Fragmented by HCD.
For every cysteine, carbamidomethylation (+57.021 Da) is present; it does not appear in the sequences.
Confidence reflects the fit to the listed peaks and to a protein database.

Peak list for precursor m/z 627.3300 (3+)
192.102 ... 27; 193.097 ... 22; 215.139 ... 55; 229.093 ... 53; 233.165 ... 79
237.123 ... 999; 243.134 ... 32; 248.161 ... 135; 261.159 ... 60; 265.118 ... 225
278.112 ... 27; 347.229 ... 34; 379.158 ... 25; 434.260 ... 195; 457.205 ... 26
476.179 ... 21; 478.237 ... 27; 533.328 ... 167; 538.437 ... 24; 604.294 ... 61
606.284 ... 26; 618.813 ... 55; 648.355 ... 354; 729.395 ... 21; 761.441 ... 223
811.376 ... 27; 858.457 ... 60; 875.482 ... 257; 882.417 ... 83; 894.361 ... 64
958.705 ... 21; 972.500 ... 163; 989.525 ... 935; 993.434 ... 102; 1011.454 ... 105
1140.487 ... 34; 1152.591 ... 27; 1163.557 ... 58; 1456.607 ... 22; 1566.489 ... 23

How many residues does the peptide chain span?
It has 17 residues.

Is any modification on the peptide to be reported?
Nope.

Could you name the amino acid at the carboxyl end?
Lysine, i.e. K.

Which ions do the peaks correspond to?
248.161 [y2], 347.229 [y3], 434.260 [y4], 533.328 [y5], 648.355 [y6], 761.441 [y7], 875.482 [y8], 989.525 [y9], 1152.591 [y10], 858.457 [y8-NH3], 972.500 [y9-NH3], 618.813 [y11-NH3++], 229.093 [int(NN)], 237.123 [int(TY-CO)], 265.118 [int(TY)], 278.112 [int(YN)], 379.158 [int(TYN)], 457.205 [int(NNLD)]

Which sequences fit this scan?
NLAAEKTYNNLDVSVTK
Certainty: confident, 99%

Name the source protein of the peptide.
5'-AMP-activated protein kinase subunit gamma-1 (PRKAG1, P54619), residues 248 to 264.

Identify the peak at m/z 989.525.
The peak at m/z 989.525 belongs to y9, i.e. the last 9 residues (NNLDVSVTK), charge 1+.